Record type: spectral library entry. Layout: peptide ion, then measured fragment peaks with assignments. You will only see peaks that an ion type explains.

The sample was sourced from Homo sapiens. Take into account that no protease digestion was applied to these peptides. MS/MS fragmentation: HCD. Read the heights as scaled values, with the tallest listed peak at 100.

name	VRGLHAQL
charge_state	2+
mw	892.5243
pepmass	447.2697
m/e	RelativeIntensity	label
762.444	5.8	b7+
634.379	69.7	b6+
606.385	38.0	a6+
563.342	73.5	b5+
535.346	17.4	a5+
438.756	20.2	p-NH3++
426.284	17.3	b4+
398.287	12.5	a4+
381.723	58.7	b7++
317.693	55.6	b6++
314.169	9.2	y3-NH3+
282.175	100.0	b5++
260.160	9.7	y2+
243.134	27.6	y2-NH3+
242.150	29.7	y2-H2O+
239.151	7.0	b2-NH3+
200.104	23.0	int(AQ)
132.102	9.0	y1+
110.071	23.4	H immonium
Certainty: 0.99

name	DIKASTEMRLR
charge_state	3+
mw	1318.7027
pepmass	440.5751
m/e	RelativeIntensity	label
963.500	5.5	y8+
946.478	13.5	y8-NH3+
892.466	7.6	y7+
875.440	13.2	y7-NH3+
788.407	7.2	y6-NH3+
687.362	10.3	y5-NH3+
558.323	10.0	y4-NH3+
546.303	71.2	y9++
537.790	12.6	y9-NH3++
482.255	100.0	y8++
473.246	8.2	y8-H2O++
446.737	25.3	y7++
403.222	5.2	y6++
288.176	12.8	y4++
201.123	78.7	a2+
175.119	16.1	y1+
Certainty: 0.99

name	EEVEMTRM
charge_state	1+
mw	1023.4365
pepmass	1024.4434
m/e	RelativeIntensity	label
1006.428	100.0	p-H2O+
895.405	23.3	y7+
875.399	62.4	b7+
766.361	63.8	y6+
650.257	11.2	y5-NH3+
618.248	9.6	b5+
538.248	48.1	y4+
521.222	14.8	y4-NH3+
487.204	35.7	b4+
469.196	24.7	b4-H2O+
407.206	17.4	y3+
358.161	25.8	b3+
259.093	37.6	b2+
233.096	8.4	int(MT)
231.098	8.8	a2+
229.118	24.3	int(EV)
Certainty: 0.99

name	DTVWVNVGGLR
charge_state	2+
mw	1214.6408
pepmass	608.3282
m/e	RelativeIntensity	label
900.505	100.0	y8+
714.425	63.7	y7+
615.358	60.1	y6+
402.249	26.9	y4+
298.140	32.4	b3-H2O+
217.082	18.7	b2+
199.071	14.1	b2-H2O+
159.092	21.2	W immonium
Certainty: 0.99

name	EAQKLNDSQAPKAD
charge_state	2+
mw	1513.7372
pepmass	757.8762
m/e	RelativeIntensity	label
1186.605	23.4	y11+
1085.515	26.1	b10+
1068.505	16.7	b10-NH3+
1058.516	51.0	y10+
945.431	32.9	y9+
799.396	15.1	b7+
748.869	37.1	p-H2O++
716.362	21.5	y7+
691.362	15.4	b13++
649.329	13.2	y12-NH3++
570.327	23.3	b5+
552.308	23.1	b5-H2O+
501.270	18.3	y5+
430.230	100.0	y4+
333.177	19.7	y3+
311.135	14.1	b3-H2O+
297.192	26.7	int(APK)
Certainty: 0.99